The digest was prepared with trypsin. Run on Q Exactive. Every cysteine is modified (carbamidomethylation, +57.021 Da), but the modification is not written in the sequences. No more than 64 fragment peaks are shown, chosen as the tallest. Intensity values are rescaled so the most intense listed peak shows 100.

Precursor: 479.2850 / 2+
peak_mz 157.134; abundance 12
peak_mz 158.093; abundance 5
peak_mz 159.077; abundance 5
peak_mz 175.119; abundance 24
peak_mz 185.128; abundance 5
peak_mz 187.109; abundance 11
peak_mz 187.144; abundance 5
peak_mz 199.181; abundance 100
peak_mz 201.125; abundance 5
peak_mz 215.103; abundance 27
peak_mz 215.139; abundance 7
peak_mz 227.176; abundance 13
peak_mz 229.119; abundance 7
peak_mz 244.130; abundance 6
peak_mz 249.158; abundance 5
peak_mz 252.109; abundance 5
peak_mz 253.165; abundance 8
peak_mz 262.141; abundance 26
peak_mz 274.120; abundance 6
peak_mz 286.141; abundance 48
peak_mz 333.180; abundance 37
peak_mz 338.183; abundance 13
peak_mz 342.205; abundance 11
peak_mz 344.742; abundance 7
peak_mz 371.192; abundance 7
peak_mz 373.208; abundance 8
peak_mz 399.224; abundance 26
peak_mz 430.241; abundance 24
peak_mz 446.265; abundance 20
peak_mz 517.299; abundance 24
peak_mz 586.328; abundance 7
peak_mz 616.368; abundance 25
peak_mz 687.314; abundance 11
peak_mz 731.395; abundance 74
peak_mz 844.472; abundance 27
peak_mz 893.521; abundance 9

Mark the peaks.
157.134 = int(AL-CO) | 185.128 = int(AL) | 187.109 = int(DV-CO) | 199.181 = a2+ | 201.125 = int(LD-CO) | 215.103 = int(DV) | 227.176 = b2+ | 229.119 = int(LD) | 244.130 = y2-H2O+ | 262.141 = y2+ | 286.141 = int(DVA) | 333.180 = y3+ | 342.205 = b3+ | 371.192 = int(ALAD) | 399.224 = int(LDVA) | 446.265 = y4+ | 517.299 = y5+ | 616.368 = y6+ | 731.395 = y7+ | 844.472 = y8+

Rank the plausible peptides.
ILDVALADK (confident)

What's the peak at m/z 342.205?
m/z 342.205: b3+, the first 3 residues (ILD), charge 1+.

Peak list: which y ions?
y2, y3, y4, y5, y6, y7 and y8.

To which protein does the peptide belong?
U5 small nuclear ribonucleoprotein, U5 snRNP (THAPSDRAFT_26806, B8BS09, Thalassiosira pseudonana), residues 722 to 730.